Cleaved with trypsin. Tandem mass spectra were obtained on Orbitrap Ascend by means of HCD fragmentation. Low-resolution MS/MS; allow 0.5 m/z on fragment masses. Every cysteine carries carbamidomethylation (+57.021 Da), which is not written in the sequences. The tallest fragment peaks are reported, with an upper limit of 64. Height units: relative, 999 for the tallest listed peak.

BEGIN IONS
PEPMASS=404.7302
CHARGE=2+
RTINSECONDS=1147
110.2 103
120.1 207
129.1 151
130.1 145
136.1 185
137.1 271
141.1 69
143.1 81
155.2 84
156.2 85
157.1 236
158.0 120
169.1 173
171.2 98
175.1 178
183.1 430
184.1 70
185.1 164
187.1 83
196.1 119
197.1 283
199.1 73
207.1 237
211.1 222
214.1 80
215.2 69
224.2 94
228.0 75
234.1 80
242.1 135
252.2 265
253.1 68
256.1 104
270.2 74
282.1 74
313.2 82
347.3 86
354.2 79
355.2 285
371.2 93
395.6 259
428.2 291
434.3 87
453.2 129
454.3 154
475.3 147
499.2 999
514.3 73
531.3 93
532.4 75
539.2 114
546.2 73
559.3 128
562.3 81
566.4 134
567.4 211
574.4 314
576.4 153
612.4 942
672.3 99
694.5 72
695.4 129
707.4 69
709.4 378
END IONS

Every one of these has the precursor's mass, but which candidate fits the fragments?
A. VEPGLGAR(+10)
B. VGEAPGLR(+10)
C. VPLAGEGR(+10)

Selected: C, VPLAGEGR(+10). b and y ions matched in the spectrum: 7 for A, 5 for B and 11 for C.

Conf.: 0.99
Annotation: 499.2 is y5, 612.4 is y6, 709.4 is y7, 428.2 is y4, 355.2 is y7(2+), 197.1 is b2, 567.4 is b6, 169.1 is a2, 185.1 is y1, 242.1 is y2, 224.2 is y2-H2O, 371.2 is y3, 354.2 is y3-NH3, 282.1 is a3